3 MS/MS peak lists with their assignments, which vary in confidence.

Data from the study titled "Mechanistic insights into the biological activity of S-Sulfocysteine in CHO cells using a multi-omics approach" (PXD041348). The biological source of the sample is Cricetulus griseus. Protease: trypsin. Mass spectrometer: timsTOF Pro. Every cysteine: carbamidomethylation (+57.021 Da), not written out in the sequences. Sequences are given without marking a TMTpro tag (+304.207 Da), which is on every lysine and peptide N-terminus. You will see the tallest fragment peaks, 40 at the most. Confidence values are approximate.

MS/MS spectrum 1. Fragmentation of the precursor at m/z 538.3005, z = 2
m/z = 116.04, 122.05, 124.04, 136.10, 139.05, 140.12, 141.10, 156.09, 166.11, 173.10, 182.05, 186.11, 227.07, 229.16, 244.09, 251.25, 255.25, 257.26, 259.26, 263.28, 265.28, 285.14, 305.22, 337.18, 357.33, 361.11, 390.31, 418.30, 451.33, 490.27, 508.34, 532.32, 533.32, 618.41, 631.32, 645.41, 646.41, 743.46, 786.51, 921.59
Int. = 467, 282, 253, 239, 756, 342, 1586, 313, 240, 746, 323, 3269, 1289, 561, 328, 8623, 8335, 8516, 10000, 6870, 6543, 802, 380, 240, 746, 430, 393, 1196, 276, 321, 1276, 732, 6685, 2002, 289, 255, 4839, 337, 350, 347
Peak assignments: 418.30 b1 +I | 533.32 b2 +D | 646.41 b3 +L | 743.46 b4 +P | 244.09 y2-H2O | 390.31 a1 | 618.41 a3 | 305.22 whole tag
Ranked matches:
* IDLPAEN (favoured)

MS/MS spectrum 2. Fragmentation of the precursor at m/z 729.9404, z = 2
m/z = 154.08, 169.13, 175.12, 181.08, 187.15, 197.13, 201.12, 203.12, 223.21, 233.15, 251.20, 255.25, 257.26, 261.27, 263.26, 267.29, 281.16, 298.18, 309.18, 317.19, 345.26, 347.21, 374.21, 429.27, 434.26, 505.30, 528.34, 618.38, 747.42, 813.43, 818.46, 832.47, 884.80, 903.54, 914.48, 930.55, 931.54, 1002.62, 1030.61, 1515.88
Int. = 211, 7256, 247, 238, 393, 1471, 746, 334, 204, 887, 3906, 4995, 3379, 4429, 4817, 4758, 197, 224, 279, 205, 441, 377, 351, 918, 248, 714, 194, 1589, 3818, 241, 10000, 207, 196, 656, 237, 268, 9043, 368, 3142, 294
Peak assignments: 233.15 y2 +TI | 429.27 y4 +PV | 528.34 y5 +V | 434.26 b1 +E | 505.30 b2 +A | 618.38 b3 +L | 747.42 b4 +E | 818.46 b5 +A | 931.54 b6 +L | 1030.61 b7 +V | 903.54 a6 | 1002.62 a7 | 169.13 int(VP-CO) | 197.13 int(VP) | 201.12 int(VT)
Ranked matches:
* EALEALVPVTI (secure)
Formula: C61[13C]7H116N12[15N]2O20; Monoisotopic mass: 1457.8666 Da; Bonds covered: 8 of 10; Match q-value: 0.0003; Species: Cricetulus griseus; Order taken from the database: P8-V9, T10-I11

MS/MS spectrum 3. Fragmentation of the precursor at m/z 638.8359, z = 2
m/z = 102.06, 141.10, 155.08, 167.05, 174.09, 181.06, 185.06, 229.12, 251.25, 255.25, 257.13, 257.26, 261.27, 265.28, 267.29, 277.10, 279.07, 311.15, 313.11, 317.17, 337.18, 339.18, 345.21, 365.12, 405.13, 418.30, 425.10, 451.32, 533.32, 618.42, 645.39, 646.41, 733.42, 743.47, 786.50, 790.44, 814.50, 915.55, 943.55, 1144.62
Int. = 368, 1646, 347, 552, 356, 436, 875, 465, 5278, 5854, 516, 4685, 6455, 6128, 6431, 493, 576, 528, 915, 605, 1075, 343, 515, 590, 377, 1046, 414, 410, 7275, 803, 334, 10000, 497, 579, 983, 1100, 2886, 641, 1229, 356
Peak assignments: 418.30 b1 +I | 533.32 b2 +D | 646.41 b3 +L | 743.47 b4 +P | 814.50 b5 +A | 943.55 b6 +E | 1144.62 b8 +NS | 618.42 a3 | 786.50 a5 | 915.55 a6 | 102.06 imm E
Ranked matches:
* IDLPAENSN (secure)
Formula: C48[13C]7H90N12[15N]2O20; Monoisotopic mass: 1275.6631 Da; Bonds covered: 7 of 8; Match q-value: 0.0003; Species: Cricetulus griseus; Order taken from the database: N7-S8